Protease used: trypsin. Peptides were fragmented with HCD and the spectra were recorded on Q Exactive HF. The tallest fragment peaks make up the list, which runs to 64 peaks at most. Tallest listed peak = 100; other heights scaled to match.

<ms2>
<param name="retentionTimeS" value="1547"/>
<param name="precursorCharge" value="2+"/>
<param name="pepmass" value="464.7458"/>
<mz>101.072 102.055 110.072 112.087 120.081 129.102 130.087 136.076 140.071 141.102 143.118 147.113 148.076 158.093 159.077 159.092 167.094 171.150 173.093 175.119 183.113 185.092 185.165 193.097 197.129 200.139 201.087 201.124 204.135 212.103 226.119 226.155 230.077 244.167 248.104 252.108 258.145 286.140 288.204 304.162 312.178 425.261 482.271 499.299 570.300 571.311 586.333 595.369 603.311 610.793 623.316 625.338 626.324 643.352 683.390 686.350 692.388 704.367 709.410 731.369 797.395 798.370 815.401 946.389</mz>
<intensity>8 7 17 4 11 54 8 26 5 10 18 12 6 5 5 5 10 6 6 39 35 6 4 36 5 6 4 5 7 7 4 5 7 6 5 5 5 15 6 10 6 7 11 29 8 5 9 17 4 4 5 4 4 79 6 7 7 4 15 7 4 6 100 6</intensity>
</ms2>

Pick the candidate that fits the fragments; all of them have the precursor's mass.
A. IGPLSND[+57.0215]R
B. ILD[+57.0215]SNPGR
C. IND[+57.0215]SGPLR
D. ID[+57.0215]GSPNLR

ID[+57.0215]GSPNLR, option D. Compare the matched b and y ions: 2 for A, 2 for B, 3 for C and 7 for D.

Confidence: very likely
Identified fragments: y1 175.119, y2 288.204, y4 499.299, y5 586.333, y6 643.352, y7 815.401, b2 286.140, y1-NH3 158.093, y4-NH3 482.271, y6-H2O 625.338, y6-NH3 626.324, y7-H2O 797.395, y7-NH3 798.370, a2 258.145, imm. R-NH3 112.087